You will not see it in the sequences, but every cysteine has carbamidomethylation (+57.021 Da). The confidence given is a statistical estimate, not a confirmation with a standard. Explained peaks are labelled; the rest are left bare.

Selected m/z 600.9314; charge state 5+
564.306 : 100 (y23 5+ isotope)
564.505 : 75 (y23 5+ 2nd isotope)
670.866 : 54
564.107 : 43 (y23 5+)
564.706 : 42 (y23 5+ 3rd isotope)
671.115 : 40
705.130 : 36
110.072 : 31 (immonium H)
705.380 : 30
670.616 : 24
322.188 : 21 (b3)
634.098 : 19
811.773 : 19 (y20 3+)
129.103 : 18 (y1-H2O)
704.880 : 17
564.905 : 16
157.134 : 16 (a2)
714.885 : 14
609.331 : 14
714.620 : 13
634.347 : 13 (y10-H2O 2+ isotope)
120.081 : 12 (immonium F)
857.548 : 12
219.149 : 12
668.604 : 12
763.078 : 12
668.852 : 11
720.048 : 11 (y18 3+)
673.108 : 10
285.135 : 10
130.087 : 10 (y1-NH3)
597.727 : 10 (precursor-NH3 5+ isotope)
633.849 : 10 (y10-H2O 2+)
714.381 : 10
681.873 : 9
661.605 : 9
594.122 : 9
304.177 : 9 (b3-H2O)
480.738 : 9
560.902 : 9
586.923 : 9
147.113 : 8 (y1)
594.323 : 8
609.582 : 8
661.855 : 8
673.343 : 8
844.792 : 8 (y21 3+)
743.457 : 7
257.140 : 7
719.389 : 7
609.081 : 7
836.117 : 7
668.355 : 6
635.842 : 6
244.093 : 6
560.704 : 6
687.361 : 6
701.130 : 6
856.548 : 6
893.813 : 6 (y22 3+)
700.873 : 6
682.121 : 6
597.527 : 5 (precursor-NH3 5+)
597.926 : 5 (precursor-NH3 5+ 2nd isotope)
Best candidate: ALHFVFKVGNRFQTARFYRDVLGMK (60%)
Observed mass: 2999.621 Da

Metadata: Sample organism: Homo sapiens. The proteins had been digested by trypsin. Fragmented using HCD.